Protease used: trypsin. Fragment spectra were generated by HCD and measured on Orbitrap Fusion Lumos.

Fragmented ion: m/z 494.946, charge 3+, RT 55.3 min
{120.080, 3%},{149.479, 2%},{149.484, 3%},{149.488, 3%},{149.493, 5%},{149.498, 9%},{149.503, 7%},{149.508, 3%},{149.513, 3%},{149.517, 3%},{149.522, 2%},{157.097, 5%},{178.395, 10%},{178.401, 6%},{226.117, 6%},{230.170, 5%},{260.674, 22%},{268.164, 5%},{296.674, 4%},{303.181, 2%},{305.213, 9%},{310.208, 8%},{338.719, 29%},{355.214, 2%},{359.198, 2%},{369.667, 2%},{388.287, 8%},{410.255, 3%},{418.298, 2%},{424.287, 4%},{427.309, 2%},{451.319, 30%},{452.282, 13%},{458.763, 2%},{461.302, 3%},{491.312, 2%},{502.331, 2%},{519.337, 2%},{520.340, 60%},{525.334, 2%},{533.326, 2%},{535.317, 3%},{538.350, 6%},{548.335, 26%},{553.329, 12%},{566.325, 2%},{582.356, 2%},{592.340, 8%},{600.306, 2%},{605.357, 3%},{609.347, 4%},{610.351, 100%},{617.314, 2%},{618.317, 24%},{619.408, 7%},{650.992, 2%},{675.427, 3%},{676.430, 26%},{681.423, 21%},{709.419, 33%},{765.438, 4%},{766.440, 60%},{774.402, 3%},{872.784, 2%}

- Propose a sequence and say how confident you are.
    [TMTpro]-FTGVGVS[Phospho]K[TMTpro] 99%

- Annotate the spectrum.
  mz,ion
120.08,immonium F
157.10,internal GV
260.67,y2-H3PO4^2
305.21,whole tag
310.21,y3-H3PO4^2
338.72,y4-H3PO4^2
359.20,y3^2
424.29,a1
451.32,y1
452.28,b1
520.34,y2-H3PO4
525.33,a2
535.32,b2-H2O
553.33,b2
582.36,a3
592.34,b3-H2O
600.31,y2-H2O
610.35,b3
618.32,y2
619.41,y3-H3PO4
676.43,y4-H3PO4
681.42,a4
709.42,b4
766.44,b5
774.40,y4